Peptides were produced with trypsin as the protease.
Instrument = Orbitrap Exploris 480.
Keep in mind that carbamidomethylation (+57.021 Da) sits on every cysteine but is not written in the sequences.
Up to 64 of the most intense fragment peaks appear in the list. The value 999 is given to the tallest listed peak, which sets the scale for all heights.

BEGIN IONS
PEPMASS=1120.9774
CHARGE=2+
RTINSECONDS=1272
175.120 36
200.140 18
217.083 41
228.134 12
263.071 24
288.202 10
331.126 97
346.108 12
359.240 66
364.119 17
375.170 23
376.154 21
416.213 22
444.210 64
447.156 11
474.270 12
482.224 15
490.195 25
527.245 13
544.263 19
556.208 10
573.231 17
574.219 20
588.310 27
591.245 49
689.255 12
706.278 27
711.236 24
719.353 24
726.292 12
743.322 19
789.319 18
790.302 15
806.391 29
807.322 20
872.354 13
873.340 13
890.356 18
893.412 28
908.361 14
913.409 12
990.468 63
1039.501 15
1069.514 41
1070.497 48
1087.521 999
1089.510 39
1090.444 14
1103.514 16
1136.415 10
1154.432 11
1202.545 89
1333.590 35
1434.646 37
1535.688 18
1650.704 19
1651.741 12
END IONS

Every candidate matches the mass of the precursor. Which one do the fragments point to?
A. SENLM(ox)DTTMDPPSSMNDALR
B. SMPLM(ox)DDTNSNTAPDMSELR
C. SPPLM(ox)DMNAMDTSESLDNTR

A
Matched b and y ions per candidate: 24 for A, 2 for B and 1 for C.

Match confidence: firm
Explained peaks: 1087.521 -> y10 | 331.126 -> b3 | 1202.545 -> y11 | 359.240 -> y3 | 444.210 -> b4 | 990.468 -> y9 | 591.245 -> b5 | 1070.497 -> y10-NH3 | 217.083 -> b2 | 1069.514 -> y10-H2O | 1434.646 -> y13 | 175.120 -> y1 | 1333.590 -> y12 | 806.391 -> y7 | 893.412 -> y8 | 588.310 -> y5 | 706.278 -> b6 | 490.195 -> int. NLM(ox)D | 263.071 -> int. M(ox)D | 719.353 -> y6 | 375.170 -> int. NLM(ox) | 416.213 -> a4 | 376.154 -> int. LM(ox)D | 807.322 -> b7 | 574.219 -> b5-NH3 | 1650.704 -> y15 | 544.263 -> y10 2+ | 743.322 -> b7-CH4SO | 890.356 -> b8-H2O | 200.140 -> int. NL-CO | 789.319 -> b7-H2O | 1535.688 -> y14 | 573.231 -> b5-H2O | 364.119 -> int. M(ox)DT | 790.302 -> b7-NH3 | 908.361 -> b8 | 1090.444 -> b10-CH4SO | 527.245 -> b5-CH4SO | 228.134 -> int. NL | 474.270 -> y4 | 689.255 -> b6-NH3 | 346.108 -> int. M(ox)DT-H2O | 1154.432 -> b10 | 288.202 -> y2 | 1136.415 -> b10-H2O